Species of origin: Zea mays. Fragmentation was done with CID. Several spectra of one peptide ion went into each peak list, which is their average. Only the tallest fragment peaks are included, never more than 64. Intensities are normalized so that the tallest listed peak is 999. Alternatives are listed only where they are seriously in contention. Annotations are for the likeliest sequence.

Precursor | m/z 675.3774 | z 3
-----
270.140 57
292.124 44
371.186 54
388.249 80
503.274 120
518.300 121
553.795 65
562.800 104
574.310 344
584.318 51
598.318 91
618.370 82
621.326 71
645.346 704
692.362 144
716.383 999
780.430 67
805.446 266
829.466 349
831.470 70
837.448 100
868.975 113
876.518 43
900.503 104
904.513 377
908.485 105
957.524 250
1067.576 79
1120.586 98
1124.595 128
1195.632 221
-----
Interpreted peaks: 388.25 y3 | 503.27 y4 | 574.31 y5 | 645.35 y6 | 716.38 y7 | 829.47 y8 | 900.50 y9 | 957.52 y10 | 1120.59 y11 | 868.98 y17(2+) | 621.33 b6 | 692.36 b7 | 805.45 b8 | 904.51 b9 | 1067.58 b10 | 1124.60 b11 | 562.80 b11(2+) | 1195.63 b12 | 598.32 b12(2+) | 270.14 b3-18 | 553.80 b11-18(2+) | 876.52 a9 | 292.12 int(YGA) | 371.19 int(AADL) | 518.30 int(PVHAL)
Rank 1: TSVPVHALVYGALAAADLQK (99%)
Chemical formula: C92H150N24O27
Bond coverage: 13 of 19
Residues whose order the peaks leave open: T1-V3, P4-H6, L18-K20